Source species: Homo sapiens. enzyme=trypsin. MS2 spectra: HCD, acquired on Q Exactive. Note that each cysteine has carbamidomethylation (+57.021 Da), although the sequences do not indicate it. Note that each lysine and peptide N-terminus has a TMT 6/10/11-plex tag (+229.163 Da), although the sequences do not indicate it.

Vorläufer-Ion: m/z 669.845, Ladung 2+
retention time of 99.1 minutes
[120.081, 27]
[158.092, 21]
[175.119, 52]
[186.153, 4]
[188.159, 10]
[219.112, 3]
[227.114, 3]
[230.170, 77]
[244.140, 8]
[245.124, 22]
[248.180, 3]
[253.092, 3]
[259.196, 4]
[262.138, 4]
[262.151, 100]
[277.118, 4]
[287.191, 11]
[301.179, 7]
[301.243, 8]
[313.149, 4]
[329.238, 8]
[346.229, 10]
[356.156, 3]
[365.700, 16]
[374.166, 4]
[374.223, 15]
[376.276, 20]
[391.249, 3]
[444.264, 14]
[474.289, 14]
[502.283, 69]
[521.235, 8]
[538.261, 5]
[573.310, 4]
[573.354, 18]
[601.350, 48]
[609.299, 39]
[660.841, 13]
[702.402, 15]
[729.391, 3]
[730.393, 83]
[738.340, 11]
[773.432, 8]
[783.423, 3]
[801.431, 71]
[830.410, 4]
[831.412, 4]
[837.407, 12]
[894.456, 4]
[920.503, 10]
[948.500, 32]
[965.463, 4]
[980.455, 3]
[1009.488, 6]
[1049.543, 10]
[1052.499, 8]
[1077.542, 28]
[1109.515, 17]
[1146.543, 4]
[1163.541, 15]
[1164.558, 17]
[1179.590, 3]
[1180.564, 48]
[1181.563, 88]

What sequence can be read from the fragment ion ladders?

A neutral mass of 1337.675 Da follows from the precursor at m/z 669.845 with charge 2+.

Stepping through the y ions from the C-terminus, beginning from water plus a proton (19.018):
y1 175.119: +156.101 = R
y2 262.151: +87.032 = S
y4 538.261: +276.110 = a mass that would fit E + F
y5 609.299: +71.038 = A
y6 738.340: +129.041 = E
y7 837.407: +99.067 = V
y8 965.463: +128.056 = Q
y9 1052.499: +87.036 = S
Between the last y ion and the whole peptide (MH+): 286.18 = G with the terminal +229.16

b series from the N-terminal end, starting value H+ (1.007):
b1 287.191: +286.184 = G with the terminal +229.16
b2 374.223: +87.032 = S
b3 502.283: +128.060 = Q
b4 601.350: +99.067 = V
b5 730.393: +129.043 = E
b6 801.431: +71.038 = A
b7 948.500: +147.069 = F
b8 1077.542: +129.042 = E
Last b ion to whole peptide (MH+, less water): 243.13 = a mass that would fit R + S

The peptide that matches is GSQVEAFESR, with a calculated mass of 1337.678 Da.

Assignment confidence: near certain, 99%
Fragment matches:
* 120.081 = imm. F
* 158.092 = y1-NH3
* 175.119 = y1
* 219.112 = int. AF
* 230.170 = intact tag
* 244.140 = y2-H2O
* 245.124 = y2-NH3
* 259.196 = a1
* 262.151 = y2
* 277.118 = int. FE
* 287.191 = b1
* 346.229 = a2
* 374.166 = y3-NH3
* 374.223 = b2
* 474.289 = a3
* 502.283 = b3
* 521.235 = y4-NH3
* 538.261 = y4
* 573.354 = a4
* 601.350 = b4
* 609.299 = y5
* 660.841 = precursor-H2O^2
* 702.402 = a5
* 730.393 = b5
* 738.340 = y6
* 773.432 = a6
* 783.423 = b6-H2O
* 801.431 = b6
* 837.407 = y7
* 920.503 = a7
* 948.500 = b7
* 965.463 = y8
* 1049.543 = a8
* 1052.499 = y9
* 1077.542 = b8